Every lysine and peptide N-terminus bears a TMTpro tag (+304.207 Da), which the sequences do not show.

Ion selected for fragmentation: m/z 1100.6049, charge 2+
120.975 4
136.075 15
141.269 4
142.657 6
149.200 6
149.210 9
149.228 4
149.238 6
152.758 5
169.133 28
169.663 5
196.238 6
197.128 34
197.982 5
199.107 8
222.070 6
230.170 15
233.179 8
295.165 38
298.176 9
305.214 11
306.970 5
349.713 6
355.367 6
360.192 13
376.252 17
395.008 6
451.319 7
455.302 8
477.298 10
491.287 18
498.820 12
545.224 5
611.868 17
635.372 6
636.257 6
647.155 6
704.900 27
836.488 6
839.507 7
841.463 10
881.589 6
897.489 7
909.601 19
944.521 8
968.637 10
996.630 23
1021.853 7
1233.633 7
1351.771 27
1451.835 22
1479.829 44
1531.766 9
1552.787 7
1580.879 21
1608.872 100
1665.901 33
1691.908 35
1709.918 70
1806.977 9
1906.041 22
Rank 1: ATKSPEEGAETPVYL
Confidence: near certain
PTMs: only the fixed ones; Error: +1.5 ppm; Matched intensity: 70%; Bonds covered: 11 of 14; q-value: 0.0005; Precursor neutral mass: 2199.195 Da; Termini: one end was not made by the enzyme; Order not fixed by the main ion series: P5-E7, Y14-L15
Fragment annotation: imm Y 136.075 | int(PV-CO) 169.133 | int(PV) 197.128 | int(TP) 199.107 | y2 295.165 | int(TPV) 298.176 | intact tag 305.214 | int(PVY) 360.192 | b1 376.252 | b2 477.298 | y4 491.287 | b8 2+ 704.900 | b3 909.601 | b13-H2O 2+ 944.521 | a4 968.637 | b4 996.630 | b7 1351.771 | a9 1451.835 | b9 1479.829 | a10 1580.879 | b10 1608.872 | b11-H2O 1691.908 | b11 1709.918 | b12 1806.977 | b13 1906.041

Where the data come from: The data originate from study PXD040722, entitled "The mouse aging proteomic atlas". Taxon: Mus musculus. Recorded for this sample: strain: C57BL/6J; genotype: wild type; mixed in run: ages 6, 15, 24 and 30 months. Digestion was done with trypsin. Recorded on Orbitrap Fusion Lumos.